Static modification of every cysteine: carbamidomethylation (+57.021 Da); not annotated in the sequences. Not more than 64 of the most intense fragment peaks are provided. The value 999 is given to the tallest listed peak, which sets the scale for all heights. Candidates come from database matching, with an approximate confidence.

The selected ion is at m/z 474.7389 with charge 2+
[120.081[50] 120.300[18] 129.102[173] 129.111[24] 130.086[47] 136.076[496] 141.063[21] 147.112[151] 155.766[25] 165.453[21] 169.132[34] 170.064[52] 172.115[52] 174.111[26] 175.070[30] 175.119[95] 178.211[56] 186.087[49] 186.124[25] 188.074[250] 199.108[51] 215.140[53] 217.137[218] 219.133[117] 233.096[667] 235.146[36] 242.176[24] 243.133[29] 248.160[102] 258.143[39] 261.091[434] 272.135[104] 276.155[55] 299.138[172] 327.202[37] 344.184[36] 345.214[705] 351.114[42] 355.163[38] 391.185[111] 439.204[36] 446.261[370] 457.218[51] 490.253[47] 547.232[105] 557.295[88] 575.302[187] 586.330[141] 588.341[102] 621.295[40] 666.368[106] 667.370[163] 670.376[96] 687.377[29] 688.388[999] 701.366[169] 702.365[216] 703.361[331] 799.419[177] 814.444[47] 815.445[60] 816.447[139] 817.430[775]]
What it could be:
1. MELETPTK (prob. 99%)
Elemental formula: C40H69N9O15S | Calculated monoisotopic mass: 947.4634 Da | Mass error: -0.1 ppm | Intensity explained: 56% | Neutral mass: 947.463 Da | Order not shown by the fragments: none
What each peak is:
[120.081[50][?] 120.300[18][?] 129.102[173][y1-H2O] 129.111[24][?] 130.086[47][y1-NH3] 136.076[496][?] 141.063[21][?] 147.112[151][y1] 155.766[25][?] 165.453[21][?] 169.132[34][?] 170.064[52][?] 172.115[52][?] 174.111[26][?] 175.070[30][?] 175.119[95][?] 178.211[56][?] 186.087[49][?] 186.124[25][?] 188.074[250][?] 199.108[51][int TP] 215.140[53][int EL-CO] 217.137[218][?] 219.133[117][?] 233.096[667][a2] 235.146[36][?] 242.176[24][?] 243.133[29][int EL] 248.160[102][y2] 258.143[39][?] 261.091[434][b2] 272.135[104][?] 276.155[55][?] 299.138[172][?] 327.202[37][y3-H2O] 344.184[36][int LET] 345.214[705][y3] 351.114[42][?] 355.163[38][?] 391.185[111][?] 439.204[36][?] 446.261[370][y4] 457.218[51][?] 490.253[47][?] 547.232[105][?] 557.295[88][y5-H2O] 575.302[187][y5] 586.330[141][?] 588.341[102][?] 621.295[40][?] 666.368[106][?] 667.370[163][?] 670.376[96][y6-H2O] 687.377[29][?] 688.388[999][y6] 701.366[169][?] 702.365[216][?] 703.361[331][?] 799.419[177][y7-H2O] 814.444[47][?] 815.445[60][?] 816.447[139][?] 817.430[775][y7]]

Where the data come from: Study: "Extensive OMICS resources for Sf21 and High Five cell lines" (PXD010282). The study's record names Spodoptera frugiperda and Trichoplusia ni. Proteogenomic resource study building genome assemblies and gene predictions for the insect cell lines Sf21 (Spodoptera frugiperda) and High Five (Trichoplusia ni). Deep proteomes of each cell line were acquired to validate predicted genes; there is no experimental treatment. Recorded for this sample: strain: High Five; material: cells; extract: tryptic peptides, high pH reversed-phase prefractionated; method: MaxQuant Andromeda peak list, HCD FTMS. Digestion: trypsin. The peak lists were processed by MaxQuant, which moves fragments of known charge to their 1+ m/z.